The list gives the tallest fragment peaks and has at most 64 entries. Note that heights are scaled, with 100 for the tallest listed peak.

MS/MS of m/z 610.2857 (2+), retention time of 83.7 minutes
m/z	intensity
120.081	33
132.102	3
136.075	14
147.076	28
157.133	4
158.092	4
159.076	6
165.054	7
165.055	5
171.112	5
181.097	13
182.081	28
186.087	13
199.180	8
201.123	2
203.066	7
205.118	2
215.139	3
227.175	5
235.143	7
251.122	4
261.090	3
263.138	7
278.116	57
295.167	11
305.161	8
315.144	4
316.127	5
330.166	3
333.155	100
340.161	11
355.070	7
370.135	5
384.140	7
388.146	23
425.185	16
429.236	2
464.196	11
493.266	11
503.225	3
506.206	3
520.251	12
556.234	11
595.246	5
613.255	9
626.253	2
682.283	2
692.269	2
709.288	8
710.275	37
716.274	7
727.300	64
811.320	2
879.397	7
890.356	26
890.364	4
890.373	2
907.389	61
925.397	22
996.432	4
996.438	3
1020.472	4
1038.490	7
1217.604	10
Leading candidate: TGGGDPAGNPTLY [99%]
Modified residues: none; Molecular formula: C52H78N14O20; Precursor mass error: +4.2 ppm; Bond coverage: 7 of 12; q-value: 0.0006; Peptide ends: one end was not made by the enzyme; Residues the ladder does not order: T1-G2, G3-D5, P6-A7, P10-T11
What each peak is:
ion	m/z
imm Y	136.08
b2	159.08
y1	182.08
internal-TL	215.14
y2	295.17
internal-PAGN	340.16
b5-H2O	370.14
b5	388.15
y4	493.27
b7	556.23
b8-H2O	595.25
b8	613.26
b9-H2O	709.29
b9-NH3	710.28
b9	727.30
b11-H2O	907.39
b11	925.40
b12-H2O	1020.47
b12	1038.49

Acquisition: The sample comes from Schaalia odontolytica. Sample details: material: cell wall; medium: brain heart infusion (BHI) broth; time: 24 h growth; extract: mutanolysin-released cell wall proteins. The proteins had been digested by trypsin. The instrument used was Orbitrap Fusion.